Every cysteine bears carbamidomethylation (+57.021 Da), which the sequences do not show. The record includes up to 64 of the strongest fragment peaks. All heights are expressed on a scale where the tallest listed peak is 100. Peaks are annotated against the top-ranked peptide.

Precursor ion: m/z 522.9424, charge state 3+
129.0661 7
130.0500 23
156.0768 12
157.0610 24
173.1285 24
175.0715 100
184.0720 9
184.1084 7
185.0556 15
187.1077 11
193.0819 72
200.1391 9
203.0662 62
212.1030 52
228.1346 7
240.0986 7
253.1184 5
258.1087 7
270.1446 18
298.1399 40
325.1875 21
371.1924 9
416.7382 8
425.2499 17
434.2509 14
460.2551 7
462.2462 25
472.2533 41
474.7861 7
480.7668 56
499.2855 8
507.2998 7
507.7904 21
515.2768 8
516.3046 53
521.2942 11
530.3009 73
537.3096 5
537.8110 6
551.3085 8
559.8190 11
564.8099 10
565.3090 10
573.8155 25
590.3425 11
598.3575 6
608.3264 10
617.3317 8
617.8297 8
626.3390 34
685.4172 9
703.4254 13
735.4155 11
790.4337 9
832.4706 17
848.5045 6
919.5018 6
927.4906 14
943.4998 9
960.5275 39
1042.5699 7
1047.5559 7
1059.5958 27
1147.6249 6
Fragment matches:
193.0819: y2
790.4337: y7
927.4906: y8
626.3390: y11++
203.0662: b2
617.3317: y11-H2O++
617.8297: y11-NH3++
185.0556: b2-H2O
298.1399: b3-H2O
565.3090: b10-H2O++
175.0715: a2
325.1875: IPN internal
371.1924: LEQ internal
462.2462: PNLH internal
499.2855: KLEQ internal
590.3425: PNLHK internal
703.4254: PNLHKL internal
Possible sequences: {"DSIPNLHKLEQVSS": 0.90}
Bonds covered: 5 of 13; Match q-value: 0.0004

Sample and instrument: Peptides were generated by digestion with Asp-N. Mass spectrometer Orbitrap Exploris 480, fragmentation HCD.